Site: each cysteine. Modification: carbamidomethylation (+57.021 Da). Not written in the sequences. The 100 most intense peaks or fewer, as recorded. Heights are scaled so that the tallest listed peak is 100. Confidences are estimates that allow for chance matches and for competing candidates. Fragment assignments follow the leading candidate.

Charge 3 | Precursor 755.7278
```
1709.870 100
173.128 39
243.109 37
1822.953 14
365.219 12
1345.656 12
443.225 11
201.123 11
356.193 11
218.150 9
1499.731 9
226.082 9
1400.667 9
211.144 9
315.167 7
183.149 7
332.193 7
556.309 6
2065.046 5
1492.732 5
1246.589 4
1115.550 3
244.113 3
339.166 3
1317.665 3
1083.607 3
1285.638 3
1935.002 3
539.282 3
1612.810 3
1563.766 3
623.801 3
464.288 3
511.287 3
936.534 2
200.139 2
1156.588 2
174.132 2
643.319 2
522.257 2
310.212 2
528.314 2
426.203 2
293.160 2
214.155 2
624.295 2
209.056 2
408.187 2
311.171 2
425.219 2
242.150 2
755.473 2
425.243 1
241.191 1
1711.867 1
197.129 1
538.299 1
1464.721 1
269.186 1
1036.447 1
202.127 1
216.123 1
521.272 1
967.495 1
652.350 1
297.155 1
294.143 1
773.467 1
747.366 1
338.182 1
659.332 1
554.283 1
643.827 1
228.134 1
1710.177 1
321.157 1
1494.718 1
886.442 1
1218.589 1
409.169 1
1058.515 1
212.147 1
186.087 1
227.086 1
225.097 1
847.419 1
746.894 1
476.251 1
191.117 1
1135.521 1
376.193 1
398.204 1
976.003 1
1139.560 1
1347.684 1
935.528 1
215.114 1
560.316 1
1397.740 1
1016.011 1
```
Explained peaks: y2 = 218.150, y3 = 365.219, y4 = 464.288, y6 = 652.350, y8 = 886.442, y11 = 1156.588, y12 = 1285.638, y12++ = 643.319, y13 = 1400.667, y14 = 1499.731, y15 = 1612.810, y16 = 1709.870, y17 = 1822.953, y18++ = 976.003, y19 = 2065.046, b2 = 201.123, b3 = 315.167, b4 = 443.225, b5 = 556.309, y2-H2O = 200.139, y11-NH3 = 1139.560, y18-NH3++ = 967.495, b3-H2O = 297.155, b4-H2O = 425.219, b4-NH3 = 426.203, b5-H2O = 538.299, b5-NH3 = 539.282, b19-NH3++ = 1016.011, a2 = 173.128, a5 = 528.314, internal LP-CO = 183.149, internal LP = 211.144, internal QL-CO = 214.155, internal NQ-CO = 215.114, internal IN = 228.134, internal QL = 242.150, internal NQ = 243.109, internal PLV = 310.212, internal INQ = 356.193, internal PLVD = 425.243, internal PLVDE = 554.283, a2 isotope = 174.132, b2 isotope = 202.127, internal LP isotope = 212.147, internal NQ isotope = 244.113
Possible identities:
#1 SINQLPLVDEGGRYAGMVFAK: secure
Modifications: none | Formula: C101H161N27O30S | Error: -0.3 ppm | Intensity explained: 78% | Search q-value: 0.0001 | Source protein: Putative inosine-5'-monophosphate dehydrogenase (NVIE_023640, A0A060HJ75) | Protein positions: 5-25

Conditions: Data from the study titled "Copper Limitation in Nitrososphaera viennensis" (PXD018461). The biological source of the sample is Nitrososphaera viennensis EN76. The proteins underwent trypsin digestion. Data were collected on Q Exactive Plus. The software merged each recognised isotope cluster into one peak at charge 1.